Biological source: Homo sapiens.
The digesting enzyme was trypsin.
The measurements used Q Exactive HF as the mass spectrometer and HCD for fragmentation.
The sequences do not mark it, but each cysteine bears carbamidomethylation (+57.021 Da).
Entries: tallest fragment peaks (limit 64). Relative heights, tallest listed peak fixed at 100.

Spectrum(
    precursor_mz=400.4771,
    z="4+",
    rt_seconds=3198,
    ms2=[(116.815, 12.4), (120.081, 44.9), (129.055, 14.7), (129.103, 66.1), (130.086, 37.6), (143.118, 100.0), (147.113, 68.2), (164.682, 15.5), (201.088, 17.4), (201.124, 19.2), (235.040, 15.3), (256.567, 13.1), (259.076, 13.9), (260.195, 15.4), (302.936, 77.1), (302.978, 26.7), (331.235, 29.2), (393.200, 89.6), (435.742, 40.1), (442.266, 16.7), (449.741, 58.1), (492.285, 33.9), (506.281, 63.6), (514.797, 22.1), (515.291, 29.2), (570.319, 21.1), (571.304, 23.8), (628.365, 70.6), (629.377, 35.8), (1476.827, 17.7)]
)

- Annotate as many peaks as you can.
  147.113  y1
260.195  y2
331.235  y3
393.200  b6²⁺
449.741  b7²⁺
506.281  b8²⁺
570.319  b9²⁺
129.103  y1-H2O
130.086  y1-NH3
442.266  y4-H2O
571.304  y5-NH3

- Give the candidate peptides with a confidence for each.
  1. IRDDERLLQEALK	very strong, 99%

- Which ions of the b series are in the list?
  b6, b7, b8 and b9.

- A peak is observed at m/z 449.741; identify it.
  mz=449.741; ion=b7²⁺; description=the first 7 residues (IRDDERL), charge 2+

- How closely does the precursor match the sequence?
  Theoretical m/z 400.4770; mass error +0.3 ppm.